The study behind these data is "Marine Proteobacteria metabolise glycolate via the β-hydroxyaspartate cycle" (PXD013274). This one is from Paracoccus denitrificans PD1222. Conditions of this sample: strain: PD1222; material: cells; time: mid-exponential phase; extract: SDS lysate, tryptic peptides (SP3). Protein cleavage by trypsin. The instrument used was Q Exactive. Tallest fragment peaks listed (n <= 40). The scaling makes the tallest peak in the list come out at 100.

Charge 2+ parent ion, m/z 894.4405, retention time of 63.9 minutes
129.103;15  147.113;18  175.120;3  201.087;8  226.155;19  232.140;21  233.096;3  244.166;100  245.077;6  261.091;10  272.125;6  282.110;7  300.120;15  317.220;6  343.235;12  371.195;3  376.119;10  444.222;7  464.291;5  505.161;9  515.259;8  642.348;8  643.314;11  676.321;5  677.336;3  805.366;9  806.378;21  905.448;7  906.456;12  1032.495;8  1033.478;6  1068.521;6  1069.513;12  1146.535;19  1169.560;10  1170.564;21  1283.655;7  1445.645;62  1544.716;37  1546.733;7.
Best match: GREFWELNNPSDVPK
Match probability: 99%
Modifications: none
Chemical formula: C80H118N22O25
Matched intensity: 60%
Bonds covered: 7 of 14
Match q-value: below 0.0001
Source protein: 3-deoxy-manno-octulosonate cytidylyltransferase (Pden_2299, A1B4E6)
Species: Paracoccus denitrificans
Order taken from the database: G1-W5, L7-N8, P10-D12
Annotation: {"y2": 244.17, "b12": 1445.65, "b13": 1544.72, "b9": 1146.54, "y2-18": 226.16, "y1": 147.11, "y1-18": 129.10, "int(PSD)": 300.12, "y3": 343.24, "b6": 805.37, "b8": 1032.50, "y6": 642.35, "int(PSD-18)": 282.11, "b5": 676.32}
Another precursor seems to contribute: MEDEITYVYGAAPDGR (2+, m/z 893.90): y1 175.12, y2 232.14, b2 261.09, b3 376.12, y4 444.22, b4 505.16, y5 515.26, y7 643.31, y8 806.38, y9 905.45, y11 1169.56